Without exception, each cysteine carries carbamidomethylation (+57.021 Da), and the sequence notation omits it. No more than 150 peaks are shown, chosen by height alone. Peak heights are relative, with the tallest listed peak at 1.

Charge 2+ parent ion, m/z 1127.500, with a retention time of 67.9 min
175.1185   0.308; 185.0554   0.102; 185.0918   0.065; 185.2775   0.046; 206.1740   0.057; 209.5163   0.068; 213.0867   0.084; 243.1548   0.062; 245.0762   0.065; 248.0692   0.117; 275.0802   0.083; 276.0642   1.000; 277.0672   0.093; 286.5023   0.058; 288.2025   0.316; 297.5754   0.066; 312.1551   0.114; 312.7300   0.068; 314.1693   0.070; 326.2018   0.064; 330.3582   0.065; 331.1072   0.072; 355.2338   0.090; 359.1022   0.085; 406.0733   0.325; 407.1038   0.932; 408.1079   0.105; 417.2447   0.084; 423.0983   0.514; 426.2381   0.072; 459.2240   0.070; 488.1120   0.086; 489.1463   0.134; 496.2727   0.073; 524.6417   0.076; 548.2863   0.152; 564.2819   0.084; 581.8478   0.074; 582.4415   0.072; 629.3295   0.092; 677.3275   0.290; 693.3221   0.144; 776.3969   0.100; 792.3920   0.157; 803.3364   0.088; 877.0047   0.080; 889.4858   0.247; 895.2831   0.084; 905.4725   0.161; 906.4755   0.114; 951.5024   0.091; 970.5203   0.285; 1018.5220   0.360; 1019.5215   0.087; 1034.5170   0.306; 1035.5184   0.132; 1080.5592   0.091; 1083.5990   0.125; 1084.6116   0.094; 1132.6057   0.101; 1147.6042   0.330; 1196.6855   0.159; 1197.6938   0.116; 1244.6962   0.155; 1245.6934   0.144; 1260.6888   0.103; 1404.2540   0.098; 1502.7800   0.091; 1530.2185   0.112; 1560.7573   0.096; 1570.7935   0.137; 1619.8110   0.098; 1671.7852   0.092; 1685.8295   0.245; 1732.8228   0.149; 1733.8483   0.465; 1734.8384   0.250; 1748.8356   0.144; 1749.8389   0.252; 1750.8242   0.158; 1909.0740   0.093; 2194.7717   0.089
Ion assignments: 175.1185 is y1, 288.2025 is y2, 417.2447 is y3, 564.2819 is y4, 693.3221 is y5, 792.3920 is y6, 905.4725 is y7, 1034.5170 is y8, 1147.6042 is y9, 1260.6888 is y10, 1748.8356 is y14, 276.0642 is b2, 407.1038 is b3, 970.5203 is y8-CH4SO, 1083.5990 is y9-CH4SO, 1196.6855 is y10-CH4SO, 248.0692 is a2, 489.1463 is internal-DDEE, 277.0672 is b2 M+1, 408.1079 is b3 M+1, 906.4755 is y7 M+1, 1035.5184 is y8 M+1, 1084.6116 is y9-CH4SO M+1, 1197.6938 is y10-CH4SO M+1, 1749.8389 is y14 M+1
Likeliest peptide: CDMVDDEELLELVEM(ox)EIR [likely]; CDM(ox)VDDEELLELVEMEIR [unlikely]
Protein match: Elongation factor Tu (tuf, A3DJ00)
Protein's organism: Acetivibrio thermocellus
Neutral mass: 2252.985 Da

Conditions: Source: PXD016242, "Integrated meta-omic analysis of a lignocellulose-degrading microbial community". Sample details: organism: SEM1b microbial consortium (Ruminiclostridium thermocellum, Coprothermobacter proteolyticus, Methanothermobacter thermautotrophicus and others); material: cells from culture; medium: spruce cellulose medium; time: 13 h. Proteins were proteolysed with trypsin. MS/MS on Q Exactive, fragmentation by HCD.